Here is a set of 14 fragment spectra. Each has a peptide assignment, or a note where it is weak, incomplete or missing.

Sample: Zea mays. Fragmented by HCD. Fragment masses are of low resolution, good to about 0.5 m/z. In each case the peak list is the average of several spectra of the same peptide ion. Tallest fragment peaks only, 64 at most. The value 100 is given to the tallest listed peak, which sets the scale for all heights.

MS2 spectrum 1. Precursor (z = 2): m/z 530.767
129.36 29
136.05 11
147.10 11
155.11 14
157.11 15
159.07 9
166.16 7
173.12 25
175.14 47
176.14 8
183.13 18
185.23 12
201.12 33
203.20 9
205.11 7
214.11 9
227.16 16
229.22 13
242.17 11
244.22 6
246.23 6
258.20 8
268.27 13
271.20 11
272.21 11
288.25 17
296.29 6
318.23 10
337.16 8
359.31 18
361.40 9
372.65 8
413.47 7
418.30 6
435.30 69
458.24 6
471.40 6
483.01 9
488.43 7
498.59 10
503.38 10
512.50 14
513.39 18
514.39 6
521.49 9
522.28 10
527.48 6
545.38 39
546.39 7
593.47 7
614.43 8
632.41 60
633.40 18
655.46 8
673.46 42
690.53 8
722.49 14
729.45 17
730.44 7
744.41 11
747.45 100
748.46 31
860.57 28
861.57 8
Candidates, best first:
1. EAIDSGEALR - 0.99
Bonds covered: 8 of 9
Peaks accounted for: {"175.14": "y1", "288.25": "y2", "359.31": "y3", "488.43": "y4", "545.38": "y5", "632.41": "y6", "747.45": "y7", "860.57": "y8", "201.12": "b2", "157.11": "y1-H2O", "271.20": "y2-NH3", "471.40": "y4-NH3", "527.48": "y5-H2O", "614.43": "y6-H2O", "729.45": "y7-H2O", "183.13": "b2-H2O", "296.29": "b3-H2O", "173.12": "a2", "546.39": "y5 isotope", "633.40": "y6 isotope", "748.46": "y7 isotope", "861.57": "y8 isotope"}

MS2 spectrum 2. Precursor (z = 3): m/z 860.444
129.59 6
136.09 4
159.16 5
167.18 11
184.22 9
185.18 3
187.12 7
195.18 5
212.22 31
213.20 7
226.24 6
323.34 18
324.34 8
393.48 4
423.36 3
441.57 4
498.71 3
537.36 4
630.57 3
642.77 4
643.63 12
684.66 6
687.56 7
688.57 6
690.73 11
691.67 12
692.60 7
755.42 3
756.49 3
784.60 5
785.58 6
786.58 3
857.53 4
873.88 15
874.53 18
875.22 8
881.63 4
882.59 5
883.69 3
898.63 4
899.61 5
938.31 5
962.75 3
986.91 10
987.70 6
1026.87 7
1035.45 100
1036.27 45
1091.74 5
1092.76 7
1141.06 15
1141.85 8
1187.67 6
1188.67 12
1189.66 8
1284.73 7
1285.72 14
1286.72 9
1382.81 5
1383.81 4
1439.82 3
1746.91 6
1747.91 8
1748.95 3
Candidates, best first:
1. DAIPNPPKPPLGPPPSFTAFN[Deamidated]FEK - 0.99
Bonds covered: 14 of 23
Peaks accounted for: {"423.36": "y3", "212.22": "y3++", "756.49": "y6", "857.53": "y7", "1091.74": "y9", "1188.67": "y10", "1285.72": "y11", "643.63": "y11++", "1382.81": "y12", "691.67": "y12++", "1439.82": "y13", "1746.91": "y16", "873.88": "y16++", "938.31": "y17++", "986.91": "y18++", "1035.45": "y19++", "690.73": "y19+++", "1141.06": "y21++", "187.12": "b2", "159.16": "a2", "1189.66": "y10 isotope", "1286.72": "y11 isotope", "1383.81": "y12 isotope"}

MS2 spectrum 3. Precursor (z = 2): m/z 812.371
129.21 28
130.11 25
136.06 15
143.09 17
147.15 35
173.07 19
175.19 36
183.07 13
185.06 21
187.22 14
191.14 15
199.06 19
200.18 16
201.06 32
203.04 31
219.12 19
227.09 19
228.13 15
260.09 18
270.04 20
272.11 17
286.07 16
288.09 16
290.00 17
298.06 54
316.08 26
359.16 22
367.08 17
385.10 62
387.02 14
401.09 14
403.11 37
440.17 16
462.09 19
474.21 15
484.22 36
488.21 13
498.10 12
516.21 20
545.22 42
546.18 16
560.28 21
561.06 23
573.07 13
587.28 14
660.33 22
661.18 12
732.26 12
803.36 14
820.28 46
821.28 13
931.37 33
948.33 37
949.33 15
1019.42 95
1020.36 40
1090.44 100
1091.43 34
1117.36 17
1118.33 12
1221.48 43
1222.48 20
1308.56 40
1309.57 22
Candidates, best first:
1. DSLSMAAQC[Carbamidomethyl]DGEVIK - 0.99
Bonds covered: 13 of 14
Peaks accounted for: {"147.15": "y1", "260.09": "y2", "359.16": "y3", "488.21": "y4", "545.22": "y5", "660.33": "y6", "820.28": "y7", "948.33": "y8", "1019.42": "y9", "1090.44": "y10", "1221.48": "y11", "1308.56": "y12", "203.04": "b2", "316.08": "b3", "403.11": "b4", "931.37": "y8-NH3", "185.06": "b2-H2O", "298.06": "b3-H2O", "385.10": "b4-H2O", "516.21": "b5-H2O", "288.09": "a3", "803.36": "parent-H2O++", "546.18": "y5 isotope", "661.18": "y6 isotope", "821.28": "y7 isotope", "949.33": "y8 isotope", "1020.36": "y9 isotope", "1091.43": "y10 isotope", "1222.48": "y11 isotope", "1309.57": "y12 isotope"}

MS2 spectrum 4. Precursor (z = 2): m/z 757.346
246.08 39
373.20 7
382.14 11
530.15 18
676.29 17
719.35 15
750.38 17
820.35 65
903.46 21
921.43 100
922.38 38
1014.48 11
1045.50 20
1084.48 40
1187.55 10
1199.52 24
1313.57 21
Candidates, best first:
1. AENDYTAAVMSDVK - 0.90
Bonds covered: 6 of 13
Peaks accounted for: {"246.08": "y2", "820.35": "y8", "921.43": "y9", "1084.48": "y10", "1199.52": "y11", "1313.57": "y12", "903.46": "y9-H2O", "676.29": "b6-H2O", "922.38": "y9 isotope"}

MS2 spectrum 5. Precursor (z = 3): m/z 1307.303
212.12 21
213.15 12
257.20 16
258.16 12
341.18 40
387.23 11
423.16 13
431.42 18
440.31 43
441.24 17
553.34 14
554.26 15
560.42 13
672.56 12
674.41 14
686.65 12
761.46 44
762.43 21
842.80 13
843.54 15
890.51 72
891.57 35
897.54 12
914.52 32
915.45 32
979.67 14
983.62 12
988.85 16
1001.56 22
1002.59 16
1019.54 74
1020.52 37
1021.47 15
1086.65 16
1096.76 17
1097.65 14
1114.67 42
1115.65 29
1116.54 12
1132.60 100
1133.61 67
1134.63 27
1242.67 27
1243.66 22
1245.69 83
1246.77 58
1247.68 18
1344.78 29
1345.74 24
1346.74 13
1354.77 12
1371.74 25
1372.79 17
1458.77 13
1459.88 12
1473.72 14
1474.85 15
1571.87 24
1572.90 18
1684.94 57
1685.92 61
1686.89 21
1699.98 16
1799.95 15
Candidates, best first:
1. ETLDGRIESIQESLQQFFNPNEVILEESNEQQR - 0.99
Bonds covered: 19 of 32
Peaks accounted for: {"431.42": "y3", "560.42": "y4", "674.41": "y5", "761.46": "y6", "890.51": "y7", "1019.54": "y8", "1132.60": "y9", "1245.69": "y10", "1344.78": "y11", "1473.72": "y12", "1684.94": "y14", "672.56": "b6", "1001.56": "b9", "1114.67": "b10", "1242.67": "b11", "1371.74": "b12", "686.65": "b12++", "1458.77": "b13", "1571.87": "b14", "1699.98": "b15", "897.54": "b8-NH3", "983.62": "b9-H2O", "1354.77": "b12-NH3", "1086.65": "a10", "914.52": "b8 or b16++", "762.43": "y6 isotope", "891.57": "y7 isotope", "1002.59": "b9 isotope", "1020.52": "y8 isotope", "1115.65": "b10 isotope", "1133.61": "y9 isotope", "1243.66": "b11 isotope", "1246.77": "y10 isotope", "1345.74": "y11 isotope", "1372.79": "b12 isotope", "1459.88": "b13 isotope", "1474.85": "y12 isotope", "1572.90": "b14 isotope", "1685.92": "y14 isotope"}

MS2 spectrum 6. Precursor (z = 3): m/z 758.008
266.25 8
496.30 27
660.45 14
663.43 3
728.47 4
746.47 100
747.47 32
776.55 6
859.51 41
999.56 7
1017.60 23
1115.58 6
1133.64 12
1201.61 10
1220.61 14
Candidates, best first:
1. AEQIHQC[Carbamidomethyl]WSN[Deamidated]GTLSYASYR - 0.50
Peaks accounted for: {"496.30": "y4", "746.47": "y6", "859.51": "y7", "1017.60": "y9", "728.47": "y6-H2O", "999.56": "y9-H2O", "1115.58": "y10-NH3", "1201.61": "y11-H2O", "747.47": "y6 isotope"}

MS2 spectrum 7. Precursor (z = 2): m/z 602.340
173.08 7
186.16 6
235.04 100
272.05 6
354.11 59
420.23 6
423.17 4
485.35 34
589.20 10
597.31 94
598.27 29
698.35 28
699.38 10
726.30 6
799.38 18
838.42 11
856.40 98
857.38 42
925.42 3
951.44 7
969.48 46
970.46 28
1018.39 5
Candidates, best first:
1. AYLGTTPGAKPK - 0.90
Bonds covered: 5 of 11
Peaks accounted for: {"597.31": "y6", "698.35": "y7", "799.38": "y8", "856.40": "y9", "969.48": "y10", "485.35": "y10++", "235.04": "b2", "354.11": "y3-H2O", "838.42": "y9-H2O", "951.44": "y10-H2O", "589.20": "b6-H2O", "598.27": "y6 isotope", "699.38": "y7 isotope", "857.38": "y9 isotope", "970.46": "y10 isotope"}

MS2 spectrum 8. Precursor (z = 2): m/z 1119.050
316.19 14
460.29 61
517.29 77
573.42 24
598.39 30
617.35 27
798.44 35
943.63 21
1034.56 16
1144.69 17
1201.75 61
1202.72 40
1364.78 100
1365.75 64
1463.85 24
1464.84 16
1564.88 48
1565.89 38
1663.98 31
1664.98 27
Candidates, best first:
1. ASDGSGVVTVYGSNGAELLEPSK - 0.90
Bonds covered: 9 of 22
Peaks accounted for: {"460.29": "y4", "573.42": "y5", "943.63": "y9", "1144.69": "y11", "1201.75": "y12", "1364.78": "y13", "1463.85": "y14", "1564.88": "y15", "1663.98": "y16", "1202.72": "y12 isotope", "1365.75": "y13 isotope", "1464.84": "y14 isotope", "1565.89": "y15 isotope", "1664.98": "y16 isotope"}

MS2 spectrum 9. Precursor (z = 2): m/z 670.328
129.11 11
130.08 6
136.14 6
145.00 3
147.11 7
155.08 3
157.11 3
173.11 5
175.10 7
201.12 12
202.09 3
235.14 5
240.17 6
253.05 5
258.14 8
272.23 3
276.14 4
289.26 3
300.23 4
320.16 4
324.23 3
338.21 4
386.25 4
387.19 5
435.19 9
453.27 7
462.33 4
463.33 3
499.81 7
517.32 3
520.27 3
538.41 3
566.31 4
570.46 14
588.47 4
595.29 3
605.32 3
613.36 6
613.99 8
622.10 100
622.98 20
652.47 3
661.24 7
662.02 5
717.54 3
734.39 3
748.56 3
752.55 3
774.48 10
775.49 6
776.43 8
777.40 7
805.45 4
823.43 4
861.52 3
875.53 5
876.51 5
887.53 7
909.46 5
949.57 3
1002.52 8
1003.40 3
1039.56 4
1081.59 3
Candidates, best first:
1. EAHDIGEALQEK - 0.99
Bonds covered: 7 of 11
Peaks accounted for: {"147.11": "y1", "276.14": "y2", "517.32": "y4", "774.48": "y7", "887.53": "y8", "1002.52": "y9", "570.46": "y10++", "201.12": "b2", "338.21": "b3", "453.27": "b4", "566.31": "b5", "823.43": "b8", "129.11": "y1-H2O", "258.14": "y2-H2O", "386.25": "y3-H2O", "387.19": "y3-NH3", "320.16": "b3-H2O", "435.19": "b4-H2O", "605.32": "b6-H2O", "734.39": "b7-H2O", "805.45": "b8-H2O", "173.11": "a2", "595.29": "a6", "775.49": "y7 isotope", "1003.40": "y9 isotope"}

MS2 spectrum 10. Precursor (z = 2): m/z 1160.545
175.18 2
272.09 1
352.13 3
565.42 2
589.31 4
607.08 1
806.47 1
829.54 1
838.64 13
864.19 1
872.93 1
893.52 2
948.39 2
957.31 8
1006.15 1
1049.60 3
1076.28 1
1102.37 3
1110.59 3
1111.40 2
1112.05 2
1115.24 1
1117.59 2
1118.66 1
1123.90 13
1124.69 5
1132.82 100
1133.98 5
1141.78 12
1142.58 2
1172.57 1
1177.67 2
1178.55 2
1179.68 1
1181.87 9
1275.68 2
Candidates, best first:
1. ATHPAS[Phospho]PTAGAGGDRSPSGPPPVR - 0.80
Peaks accounted for: {"175.18": "y1", "565.42": "y5", "806.47": "y8", "893.52": "y9", "1049.60": "y10", "838.64": "y18++", "948.39": "y20-H2O++"}

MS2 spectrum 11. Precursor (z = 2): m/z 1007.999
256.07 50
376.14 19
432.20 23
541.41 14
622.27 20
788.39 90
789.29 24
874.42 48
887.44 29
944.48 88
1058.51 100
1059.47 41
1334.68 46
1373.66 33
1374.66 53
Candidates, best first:
1. ALAYDM[Oxidation]IYNGVEIGGGSLR - 0.90
Bonds covered: 7 of 18
Peaks accounted for: {"432.20": "y4", "788.39": "y8", "887.44": "y9", "944.48": "y10", "1058.51": "y11", "1334.68": "y13", "256.07": "b3", "789.29": "y8 isotope", "1059.47": "y11 isotope"}

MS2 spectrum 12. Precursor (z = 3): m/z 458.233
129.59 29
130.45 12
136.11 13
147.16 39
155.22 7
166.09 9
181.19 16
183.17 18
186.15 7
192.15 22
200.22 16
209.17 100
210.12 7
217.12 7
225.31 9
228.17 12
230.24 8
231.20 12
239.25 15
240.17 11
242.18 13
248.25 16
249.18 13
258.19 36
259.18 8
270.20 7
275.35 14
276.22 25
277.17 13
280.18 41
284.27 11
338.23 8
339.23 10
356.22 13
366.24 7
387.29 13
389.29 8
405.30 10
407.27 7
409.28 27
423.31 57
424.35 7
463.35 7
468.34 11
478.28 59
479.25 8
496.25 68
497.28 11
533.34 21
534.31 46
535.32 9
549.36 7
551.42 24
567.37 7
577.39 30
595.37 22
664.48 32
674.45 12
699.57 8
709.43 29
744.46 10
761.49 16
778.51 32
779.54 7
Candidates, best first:
1. AHAESVNLQFEK - 0.99
Bonds covered: 10 of 11
Peaks accounted for: {"147.16": "y1", "276.22": "y2", "423.31": "y3", "551.42": "y4", "664.48": "y5", "778.51": "y6", "209.17": "b2", "280.18": "b3", "409.28": "b4", "496.25": "b5", "595.37": "b6", "709.43": "b7", "549.36": "b10++", "258.19": "y2-H2O", "405.30": "y3-H2O", "533.34": "y4-H2O", "534.31": "y4-NH3", "761.49": "y6-NH3", "478.28": "b5-H2O", "577.39": "b6-H2O", "181.19": "a2", "468.34": "a5", "424.35": "y3 isotope", "479.25": "b5-H2O isotope", "497.28": "b5 isotope", "535.32": "y4-NH3 isotope", "779.54": "y6 isotope"}

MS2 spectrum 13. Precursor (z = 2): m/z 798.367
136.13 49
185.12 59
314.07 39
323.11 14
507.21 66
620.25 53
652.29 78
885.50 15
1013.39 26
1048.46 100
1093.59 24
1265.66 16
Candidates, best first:
1. ETTSEWELLNDMK - 0.90
Bonds covered: 3 of 12
Peaks accounted for: {"507.21": "y4", "620.25": "y5", "1048.46": "y8", "314.07": "b3-H2O"}

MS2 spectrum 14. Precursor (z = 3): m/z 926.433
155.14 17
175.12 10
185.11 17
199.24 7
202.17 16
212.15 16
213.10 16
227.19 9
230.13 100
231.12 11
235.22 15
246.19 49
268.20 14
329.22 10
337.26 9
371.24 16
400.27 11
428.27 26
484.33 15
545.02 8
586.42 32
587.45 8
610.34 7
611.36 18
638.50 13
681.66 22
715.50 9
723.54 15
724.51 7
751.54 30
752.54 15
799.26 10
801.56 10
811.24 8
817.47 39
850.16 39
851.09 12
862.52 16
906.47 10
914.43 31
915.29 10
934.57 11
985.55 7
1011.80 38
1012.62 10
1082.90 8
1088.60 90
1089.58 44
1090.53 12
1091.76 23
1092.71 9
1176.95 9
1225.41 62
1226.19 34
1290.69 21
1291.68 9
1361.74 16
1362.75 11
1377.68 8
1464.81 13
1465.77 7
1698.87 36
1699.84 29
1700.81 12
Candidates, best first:
1. DNVPGIC[Carbamidomethyl]PLLPHSSSDPEFEGPADAR - 0.99
Bonds covered: 17 of 25
Peaks accounted for: {"175.12": "y1", "246.19": "y2", "586.42": "y6", "715.50": "y7", "862.52": "y8", "1088.60": "y10", "545.02": "y10++", "1290.69": "y12", "1377.68": "y13", "1464.81": "y14", "801.56": "y15++", "1698.87": "y16", "850.16": "y16++", "906.47": "y17++", "1011.80": "y19++", "1091.76": "y20++", "1176.95": "y22++", "1225.41": "y23++", "817.47": "y23+++", "230.13": "b2", "329.22": "b3", "811.24": "y23-H2O+++", "212.15": "b2-H2O", "202.17": "a2", "587.45": "y6 isotope", "1089.58": "y10 isotope", "1291.68": "y12 isotope", "1465.77": "y14 isotope", "1699.84": "y16 isotope"}